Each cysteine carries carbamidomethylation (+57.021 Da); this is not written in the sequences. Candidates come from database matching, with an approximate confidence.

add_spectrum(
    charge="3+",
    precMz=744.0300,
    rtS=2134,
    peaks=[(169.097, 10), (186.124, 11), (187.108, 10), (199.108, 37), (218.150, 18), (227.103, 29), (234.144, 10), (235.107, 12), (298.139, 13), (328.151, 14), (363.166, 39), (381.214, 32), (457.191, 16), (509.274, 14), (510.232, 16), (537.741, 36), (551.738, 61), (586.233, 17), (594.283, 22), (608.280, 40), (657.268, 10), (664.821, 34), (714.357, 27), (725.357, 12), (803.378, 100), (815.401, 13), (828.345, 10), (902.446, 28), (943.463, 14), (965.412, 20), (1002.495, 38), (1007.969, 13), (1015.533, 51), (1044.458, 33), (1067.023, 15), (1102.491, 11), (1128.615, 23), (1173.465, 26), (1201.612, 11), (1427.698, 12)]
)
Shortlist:
1. PETEYHAHHILVPTEEEAK (prob. 0.99)
Mods: none
Monoisotopic mass: 2229.0702 Da
Precursor error: -0.9 ppm
Intensity explained: 64%
Observed mass: 2229.068 Da
Order not shown by the fragments: Y5-A7, P13-E17, A18-K19
Annotated peaks:
a2: 199.11
y2: 218.15
b2: 227.10
b3: 328.15
b4: 457.19
b9 2+: 551.74
internal-PTEEE: 586.23
b10 2+: 608.28
internal-PTEEEA: 657.27
b11 2+: 664.82
b12 2+: 714.36
y7: 803.38
b7: 828.35
y8: 902.45
y16-NH3 2+: 943.46
b8: 965.41
y17 2+: 1002.50
y9: 1015.53
y18 2+: 1067.02
y10: 1128.62
b12: 1427.70

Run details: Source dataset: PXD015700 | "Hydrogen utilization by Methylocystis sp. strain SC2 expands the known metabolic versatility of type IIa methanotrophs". Derived from Methylocystis hydrogenophila. Recorded for this sample: strain: SC2; material: cells. Proteins were subjected to digestion with trypsin. These spectra were measured on Q Exactive.